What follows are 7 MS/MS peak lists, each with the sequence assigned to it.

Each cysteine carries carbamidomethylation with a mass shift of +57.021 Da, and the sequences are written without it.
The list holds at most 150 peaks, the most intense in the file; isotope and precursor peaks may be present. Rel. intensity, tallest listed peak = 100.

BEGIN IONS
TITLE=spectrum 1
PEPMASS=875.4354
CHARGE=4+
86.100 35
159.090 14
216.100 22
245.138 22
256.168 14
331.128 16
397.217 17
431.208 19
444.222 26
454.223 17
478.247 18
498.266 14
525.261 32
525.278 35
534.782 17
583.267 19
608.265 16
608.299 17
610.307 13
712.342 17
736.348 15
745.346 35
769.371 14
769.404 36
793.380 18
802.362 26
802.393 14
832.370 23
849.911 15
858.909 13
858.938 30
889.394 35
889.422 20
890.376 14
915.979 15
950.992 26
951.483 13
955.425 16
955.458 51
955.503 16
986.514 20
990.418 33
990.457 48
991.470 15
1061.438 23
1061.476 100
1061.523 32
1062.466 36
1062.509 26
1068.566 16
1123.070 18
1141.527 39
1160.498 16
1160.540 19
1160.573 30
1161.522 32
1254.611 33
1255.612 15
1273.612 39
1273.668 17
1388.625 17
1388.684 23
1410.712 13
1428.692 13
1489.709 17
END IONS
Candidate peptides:
#1 GEPGLEQPFWISSVAALLNTDLVATGSHSSCVR (99%)
Formula: C153H240N42O50S | Protein's organism: Homo sapiens | Residues whose order the peaks leave open: G1-L5, Q7-F9, A16-L17, H28-R33
Assigned peaks:
ion	m/z
imm W	159.090
int. NT	216.100
int. PFW	431.208
b5	454.223
b6	583.267
y14-H2O++	736.348
y6	745.346
y15-H2O++	793.380
y15++	802.393
y7	832.370
y16-H2O++	849.911
y16++	858.909
y8	889.394
y18++	950.992
b9	955.458
y19++	986.514
y9	990.457
y10	1061.476
y22++	1123.070
b10	1141.527
y11	1160.540
b11	1254.611
b11 isotope	1255.612
y12	1273.612
y13	1388.684
b13	1428.692
y14	1489.709

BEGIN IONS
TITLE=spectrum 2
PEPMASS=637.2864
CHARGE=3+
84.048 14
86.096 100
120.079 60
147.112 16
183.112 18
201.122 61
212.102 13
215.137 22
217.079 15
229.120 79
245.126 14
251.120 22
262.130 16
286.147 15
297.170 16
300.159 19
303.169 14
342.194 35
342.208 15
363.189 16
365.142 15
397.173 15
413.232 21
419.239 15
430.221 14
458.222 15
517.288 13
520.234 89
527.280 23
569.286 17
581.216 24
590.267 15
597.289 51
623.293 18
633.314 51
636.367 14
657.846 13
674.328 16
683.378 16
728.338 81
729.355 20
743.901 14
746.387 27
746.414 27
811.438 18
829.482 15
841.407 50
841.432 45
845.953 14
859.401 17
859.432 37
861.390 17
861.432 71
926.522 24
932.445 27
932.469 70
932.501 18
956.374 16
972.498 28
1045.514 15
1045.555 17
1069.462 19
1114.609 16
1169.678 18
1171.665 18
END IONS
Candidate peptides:
#1 TCGFDFGGNIIMFSTDK (90%)
Formula: C84H124N20O27S2 | Protein's organism: Homo sapiens | Residues whose order the peaks leave open: T1-D5, F6-N9, F13-S14, T15-D16
Assigned peaks:
ion	m/z
imm L/I	86.096
imm F	120.079
y1	147.112
y3	363.189
b5	581.216
y5	597.289
y6	728.338
y7	841.407
b9	956.374
b10	1069.462

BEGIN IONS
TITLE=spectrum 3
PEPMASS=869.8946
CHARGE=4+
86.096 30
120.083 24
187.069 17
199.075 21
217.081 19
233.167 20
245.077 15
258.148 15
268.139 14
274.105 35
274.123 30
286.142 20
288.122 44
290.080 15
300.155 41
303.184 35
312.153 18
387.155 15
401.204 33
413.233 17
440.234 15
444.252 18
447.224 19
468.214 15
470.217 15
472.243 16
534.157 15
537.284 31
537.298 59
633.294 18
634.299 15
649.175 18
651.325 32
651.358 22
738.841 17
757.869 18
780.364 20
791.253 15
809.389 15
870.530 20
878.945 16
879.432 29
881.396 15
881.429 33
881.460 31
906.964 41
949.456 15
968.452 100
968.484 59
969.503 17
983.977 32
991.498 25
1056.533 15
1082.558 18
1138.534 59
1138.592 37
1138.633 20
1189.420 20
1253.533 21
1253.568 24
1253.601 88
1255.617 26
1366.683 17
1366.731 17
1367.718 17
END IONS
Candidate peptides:
#1 LSEAACEDEDSASEGLGELFLDGLSTENPHGAR (90%)
Formula: C143H222N40O59S | Protein's organism: Homo sapiens | Residues whose order the peaks leave open: L1-A4, C6-S13, E14-L16, G17-F20, D22-L24, G31-R33
Assigned peaks:
ion	m/z
imm L/I	86.096
imm F	120.083
int. GLS	258.148
int. DSA	274.105
int. LDG	286.142
int. SEA	288.122
int. EGL	300.155
y3	303.184
b3-H2O	312.153
b4	401.204
y4	440.234
int. GELF	447.224
b5	472.243
y5	537.284
y6	651.325
y7	780.364
y8	881.429
y17++	906.964
y9	968.452
y20++	1056.533
b11-H2O	1189.420
y12	1253.601
y13	1366.683

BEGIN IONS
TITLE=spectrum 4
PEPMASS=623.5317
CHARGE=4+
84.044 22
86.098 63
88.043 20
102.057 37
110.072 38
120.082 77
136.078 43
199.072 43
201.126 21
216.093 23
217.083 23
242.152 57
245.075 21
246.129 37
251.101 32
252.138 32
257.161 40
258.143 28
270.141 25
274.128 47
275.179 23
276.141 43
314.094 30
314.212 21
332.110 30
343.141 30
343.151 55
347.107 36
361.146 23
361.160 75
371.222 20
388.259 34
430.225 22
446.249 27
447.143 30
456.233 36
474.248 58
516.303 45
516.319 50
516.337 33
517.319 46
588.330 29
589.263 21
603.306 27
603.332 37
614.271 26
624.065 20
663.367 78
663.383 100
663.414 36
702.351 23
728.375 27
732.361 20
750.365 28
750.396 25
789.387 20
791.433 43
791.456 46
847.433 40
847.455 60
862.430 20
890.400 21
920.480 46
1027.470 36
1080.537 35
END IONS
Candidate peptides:
#1 LCSLLDSEDYNTCEGAFGALQK (90%)
Formula: C105H163N27O39S2 | Protein's organism: Homo sapiens | Residues whose order the peaks leave open: L1-C2, L5-D6, E8-T12, G15-A16, G18-A19, L20-K22
Assigned peaks:
ion	m/z
imm E-H2O	84.044
imm L/I	86.098
imm E	102.057
imm F	120.082
imm Y	136.078
int. GAL	242.152
a2	246.129
y2-H2O	257.161
y2-NH3	258.143
b2	274.128
int. SLL	314.212
int. DSE	332.110
b3-H2O	343.141
b3	361.160
y3-NH3	371.222
y3	388.259
a4	446.249
b4-H2O	456.233
b4	474.248
y5	516.319
y6	663.383
b6	702.351
b7	789.387
y8	791.433
y9	920.480
y10	1080.537

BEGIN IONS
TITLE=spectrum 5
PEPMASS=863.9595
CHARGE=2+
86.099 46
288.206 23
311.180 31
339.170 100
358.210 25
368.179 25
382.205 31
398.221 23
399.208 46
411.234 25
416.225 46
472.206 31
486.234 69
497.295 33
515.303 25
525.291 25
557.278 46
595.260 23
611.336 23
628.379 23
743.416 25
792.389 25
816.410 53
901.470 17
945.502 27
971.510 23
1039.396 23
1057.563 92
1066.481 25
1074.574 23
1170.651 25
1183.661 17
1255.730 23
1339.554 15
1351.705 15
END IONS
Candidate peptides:
#1 [-17.0265]-QNLFAIIQGGLDADLR (90%)
Formula: C77H123N21O24 | Protein's organism: Homo sapiens | Residues whose order the peaks leave open: Q1-L3, I7-Q8, G9-D14, L15-R16
Assigned peaks:
ion	m/z
imm L/I	86.099
y2	288.206
b3	339.170
b4	486.234
b5	557.278
y8	816.410
y10	1057.563
y11	1170.651

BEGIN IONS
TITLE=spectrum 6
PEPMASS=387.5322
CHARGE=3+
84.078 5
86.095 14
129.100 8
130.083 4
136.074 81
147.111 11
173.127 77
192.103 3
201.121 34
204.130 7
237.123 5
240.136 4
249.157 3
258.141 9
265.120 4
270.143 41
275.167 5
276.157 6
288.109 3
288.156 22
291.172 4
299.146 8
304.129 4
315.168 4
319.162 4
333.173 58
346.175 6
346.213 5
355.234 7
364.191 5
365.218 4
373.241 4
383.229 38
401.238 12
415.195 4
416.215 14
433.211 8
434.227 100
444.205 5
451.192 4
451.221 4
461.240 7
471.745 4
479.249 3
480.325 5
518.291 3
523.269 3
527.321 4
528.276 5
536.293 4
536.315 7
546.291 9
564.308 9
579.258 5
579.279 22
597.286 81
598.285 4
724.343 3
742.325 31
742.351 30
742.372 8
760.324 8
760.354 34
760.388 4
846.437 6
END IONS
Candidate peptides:
#1 SISLYYTGEK (99%)
Formula: C53H81N11O18 | Protein's organism: Homo sapiens | Residues whose order the peaks leave open: S1-I2
Assigned peaks:
ion	m/z
imm L/I	86.095
y1-H2O	129.100
imm Y	136.074
y1	147.111
a2	173.127
b2	201.121
int. YT-CO	237.123
y2-H2O	258.141
int. YT	265.120
b3-H2O	270.143
y2	276.157
b3	288.156
y5++	299.146
y3-H2O	315.168
y3	333.173
a4	373.241
b4-H2O	383.229
b4	401.238
y4-H2O	416.215
y4	434.227
y9-H2O++	528.276
b5-H2O	546.291
b5	564.308
y5-H2O	579.279
y5	597.286
y5 isotope	598.285
y6-H2O	742.351
y6	760.354

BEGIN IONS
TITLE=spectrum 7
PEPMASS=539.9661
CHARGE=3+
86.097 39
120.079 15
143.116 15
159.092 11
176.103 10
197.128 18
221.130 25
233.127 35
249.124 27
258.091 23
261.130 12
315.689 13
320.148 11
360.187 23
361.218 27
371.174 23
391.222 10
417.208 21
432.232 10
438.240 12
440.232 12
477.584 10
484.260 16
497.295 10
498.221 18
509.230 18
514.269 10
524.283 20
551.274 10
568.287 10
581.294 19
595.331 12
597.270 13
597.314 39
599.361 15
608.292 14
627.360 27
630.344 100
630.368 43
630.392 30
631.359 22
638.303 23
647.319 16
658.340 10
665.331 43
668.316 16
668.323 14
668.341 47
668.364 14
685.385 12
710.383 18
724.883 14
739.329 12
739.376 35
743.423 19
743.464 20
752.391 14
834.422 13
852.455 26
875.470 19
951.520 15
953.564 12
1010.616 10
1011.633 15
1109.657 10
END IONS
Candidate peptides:
#1 FTPYVGPIIPCILK (90%)
Formula: C79H124N16O18S | Protein's organism: Homo sapiens | Residues whose order the peaks leave open: F1-T2, P3-Y4, P7-I8, P10-K14
Assigned peaks:
ion	m/z
imm L/I	86.097
imm F	120.079
a2	221.130
b2	249.124
y5++	315.689
int. IPC	371.174
int. IIPC	484.260
y9-NH3++	497.295
b4	509.230
int. PYVGP	514.269
y5	630.368
b6-H2O	647.319
b6	665.331
y6	743.464
b8	875.470
y9	1010.616
y10	1109.657

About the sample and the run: The sample originates from Homo sapiens. Shotgun proteome profiling of a human induced pluripotent stem cell line using a long monolithic silica C18 column without prefractionation. Replicate injections were measured to build a protein database; no experimental comparison is designed. The protease used was trypsin. Instrument | TripleTOF 5600.